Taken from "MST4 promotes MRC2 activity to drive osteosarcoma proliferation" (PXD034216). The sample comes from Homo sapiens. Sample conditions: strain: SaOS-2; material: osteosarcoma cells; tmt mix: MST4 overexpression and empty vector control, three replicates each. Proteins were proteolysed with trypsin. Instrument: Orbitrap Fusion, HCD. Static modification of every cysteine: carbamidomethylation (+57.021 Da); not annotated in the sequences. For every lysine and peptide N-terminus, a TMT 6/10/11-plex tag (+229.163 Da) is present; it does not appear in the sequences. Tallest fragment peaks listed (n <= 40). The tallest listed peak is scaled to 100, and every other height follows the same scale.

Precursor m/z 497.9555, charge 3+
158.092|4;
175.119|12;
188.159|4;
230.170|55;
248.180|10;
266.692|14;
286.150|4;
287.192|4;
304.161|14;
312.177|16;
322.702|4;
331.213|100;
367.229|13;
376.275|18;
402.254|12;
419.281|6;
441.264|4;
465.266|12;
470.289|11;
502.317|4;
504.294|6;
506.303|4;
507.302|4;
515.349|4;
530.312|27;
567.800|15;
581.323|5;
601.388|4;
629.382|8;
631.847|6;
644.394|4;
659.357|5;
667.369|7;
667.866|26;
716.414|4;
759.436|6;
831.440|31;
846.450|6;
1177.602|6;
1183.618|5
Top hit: TAQVSDERK (confident)
Modified residues: only the fixed ones
Formula: C57[13C]8H112N16[15N]2O21
Precursor mass error: -0.8 ppm
Backbone bonds with an ion: 8 of 8
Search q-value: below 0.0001
Taxon: Homo sapiens
Precursor neutral mass: 1490.845 Da
Fragment ions: 230.17 is tag ion, 831.44 is b(6), 530.31 is b(3), 376.28 is y(1), 266.69 is y(2)^2, 402.25 is b(2), 629.38 is b(4), 846.45 is y(5)-17, 581.32 is y(8)^2, 644.39 is y(3)-17, 515.35 is y(2)-17, 286.15 is int. ER, 502.32 is a(3), 716.41 is b(5), 601.39 is a(4), 322.70 is y(3)-17^2